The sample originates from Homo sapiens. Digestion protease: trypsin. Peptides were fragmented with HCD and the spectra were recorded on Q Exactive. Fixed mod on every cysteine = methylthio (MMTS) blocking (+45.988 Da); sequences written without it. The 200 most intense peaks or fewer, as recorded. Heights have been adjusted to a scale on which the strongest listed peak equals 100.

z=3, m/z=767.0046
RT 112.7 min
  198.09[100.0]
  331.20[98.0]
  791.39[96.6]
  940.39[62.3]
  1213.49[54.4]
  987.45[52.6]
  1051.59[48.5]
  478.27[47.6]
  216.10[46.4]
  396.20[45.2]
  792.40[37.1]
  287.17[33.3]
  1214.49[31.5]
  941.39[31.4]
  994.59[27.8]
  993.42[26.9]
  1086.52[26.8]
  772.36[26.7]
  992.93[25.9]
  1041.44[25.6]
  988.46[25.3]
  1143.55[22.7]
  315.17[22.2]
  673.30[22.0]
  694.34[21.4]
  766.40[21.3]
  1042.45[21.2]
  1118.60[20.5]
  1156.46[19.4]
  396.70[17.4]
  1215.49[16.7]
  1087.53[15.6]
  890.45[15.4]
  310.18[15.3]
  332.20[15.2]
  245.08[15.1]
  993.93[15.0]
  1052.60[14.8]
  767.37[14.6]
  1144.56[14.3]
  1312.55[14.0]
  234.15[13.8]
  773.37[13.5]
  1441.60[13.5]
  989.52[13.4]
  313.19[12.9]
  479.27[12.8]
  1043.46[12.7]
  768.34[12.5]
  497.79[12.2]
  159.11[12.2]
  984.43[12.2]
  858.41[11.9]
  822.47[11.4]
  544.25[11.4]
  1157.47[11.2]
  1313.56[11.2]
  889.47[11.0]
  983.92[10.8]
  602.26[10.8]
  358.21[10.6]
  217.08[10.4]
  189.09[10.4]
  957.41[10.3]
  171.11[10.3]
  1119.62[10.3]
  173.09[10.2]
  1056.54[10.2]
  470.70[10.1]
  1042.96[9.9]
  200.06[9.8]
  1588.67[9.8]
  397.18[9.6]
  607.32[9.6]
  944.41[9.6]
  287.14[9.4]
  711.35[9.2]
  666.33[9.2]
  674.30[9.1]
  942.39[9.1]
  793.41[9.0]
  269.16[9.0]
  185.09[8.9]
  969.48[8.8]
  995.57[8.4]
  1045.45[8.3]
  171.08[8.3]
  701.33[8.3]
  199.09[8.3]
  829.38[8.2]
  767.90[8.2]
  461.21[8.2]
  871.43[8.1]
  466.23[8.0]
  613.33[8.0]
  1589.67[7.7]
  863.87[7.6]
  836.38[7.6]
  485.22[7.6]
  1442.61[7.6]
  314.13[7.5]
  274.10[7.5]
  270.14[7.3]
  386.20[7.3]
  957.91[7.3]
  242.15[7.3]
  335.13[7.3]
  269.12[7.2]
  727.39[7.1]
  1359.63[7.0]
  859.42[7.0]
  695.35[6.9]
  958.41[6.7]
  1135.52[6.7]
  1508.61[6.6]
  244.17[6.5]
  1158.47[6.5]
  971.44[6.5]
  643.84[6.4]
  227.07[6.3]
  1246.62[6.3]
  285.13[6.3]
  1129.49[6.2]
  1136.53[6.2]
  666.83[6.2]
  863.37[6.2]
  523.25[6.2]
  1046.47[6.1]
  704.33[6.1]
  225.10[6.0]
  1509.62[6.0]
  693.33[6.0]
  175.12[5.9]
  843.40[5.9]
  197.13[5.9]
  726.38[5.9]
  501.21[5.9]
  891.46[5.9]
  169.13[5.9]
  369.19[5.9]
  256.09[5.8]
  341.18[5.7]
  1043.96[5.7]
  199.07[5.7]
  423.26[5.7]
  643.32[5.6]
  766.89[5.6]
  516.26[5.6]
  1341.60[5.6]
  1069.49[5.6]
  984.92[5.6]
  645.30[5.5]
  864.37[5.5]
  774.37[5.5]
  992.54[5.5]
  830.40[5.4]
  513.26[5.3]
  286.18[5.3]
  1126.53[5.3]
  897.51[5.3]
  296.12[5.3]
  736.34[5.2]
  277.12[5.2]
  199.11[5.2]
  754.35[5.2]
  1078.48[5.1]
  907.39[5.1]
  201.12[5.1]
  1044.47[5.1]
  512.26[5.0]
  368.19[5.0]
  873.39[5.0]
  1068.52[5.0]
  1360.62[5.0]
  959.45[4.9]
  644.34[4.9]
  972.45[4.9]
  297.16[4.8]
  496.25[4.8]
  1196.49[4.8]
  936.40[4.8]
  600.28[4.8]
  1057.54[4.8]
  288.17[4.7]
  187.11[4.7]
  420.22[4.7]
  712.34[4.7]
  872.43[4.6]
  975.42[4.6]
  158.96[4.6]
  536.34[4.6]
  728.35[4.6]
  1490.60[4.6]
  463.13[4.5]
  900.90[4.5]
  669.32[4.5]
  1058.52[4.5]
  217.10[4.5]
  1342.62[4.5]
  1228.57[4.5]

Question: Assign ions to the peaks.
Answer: 198.09: b3-H2O, 331.20: y3, 791.39: y7, 940.39: y8, 1213.49: y11, 987.45: b10, 478.27: y4, 216.10: b3, 396.20: y7 2+, 792.40: y7 iso1, 287.17: a4, 1214.49: y11 iso1, 941.39: y8 iso1, 993.42: y18 2+ iso1, 1086.52: b11, 992.93: y18 2+, 1041.44: y9, 988.46: b10 iso1, 1143.55: b12, 315.17: b4, 694.34: y6, 1042.45: y9 iso1, 1156.46: y10, 396.70: y7 2+ iso1, 1215.49: y11 iso2, 1087.53: b11 iso1, 332.20: y3 iso1, 993.93: y18 2+ iso2, 1144.56: b12 iso1, 1312.55: y12, 234.15: y2, 1441.60: y13, 313.19: y3-H2O, 479.27: y4 iso1, 1043.46: y9 iso2, 984.43: y18-H2O 2+ iso1, 858.41: b9, 1157.47: y10 iso1, 1313.56: y12 iso1, 983.92: y18-H2O 2+, 358.21: a5, 217.08: int N(+0.98)T, 189.09: int TS, 957.41: y17 2+, 171.11: int AV, 173.09: int AT, 470.70: y8 2+, 1588.67: y14, 397.18: int ATSH, 711.35: b8, 942.39: y8 iso2, 185.09: int PS, 171.08: int TS-H2O, 199.09: b3-H2O iso1, 1589.67: y14 iso1, 863.87: y15 2+ iso1, 485.22: b10-H2O 2+, 1442.61: y13 iso1, 314.13: int PSE, 274.10: int GN(+0.98)T, 386.20: b5, 957.91: y17 2+ iso1, 242.15: int AVA, 1359.63: b14, 859.42: b9 iso1, 695.35: y6 iso1, 958.41: y17 2+ iso2, 1508.61: b15, 1158.47: y10 iso2, 285.13: int HF, 863.37: y15 2+, 225.10: int SH, 1509.62: b15 iso1, 693.33: b8-H2O, 501.21: int SHFE, 256.09: int GN(+0.98)T-H2O, 199.07: int N(+0.98)T-H2O, 1341.60: b14-H2O, 984.92: y18-H2O 2+ iso2, 864.37: y15 2+ iso2, 296.12: int PSE-H2O, 277.12: int FE, 1044.47: y9 iso3, 368.19: b5-H2O, 1360.62: b14 iso1, 297.16: b4-H2O, 288.17: a4 iso1, 1490.60: b15-H2O, 463.13: int N(+0.98)TCP, 1058.52: a11, 217.10: b3 iso1, 1342.62: b14-H2O iso1

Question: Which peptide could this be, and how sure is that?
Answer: GSAVATSHFEVGN(+0.98)TCPSEFPSK
Match probability: 99%
Close rivals: none

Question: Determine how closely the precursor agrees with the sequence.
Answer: m/z (calc) = 767.0050; error = -0.6 ppm.

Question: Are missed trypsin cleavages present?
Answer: It has none.

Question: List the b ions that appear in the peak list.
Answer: b3, b4, b5, b8, b9, b10, b11, b12, b14 and b15.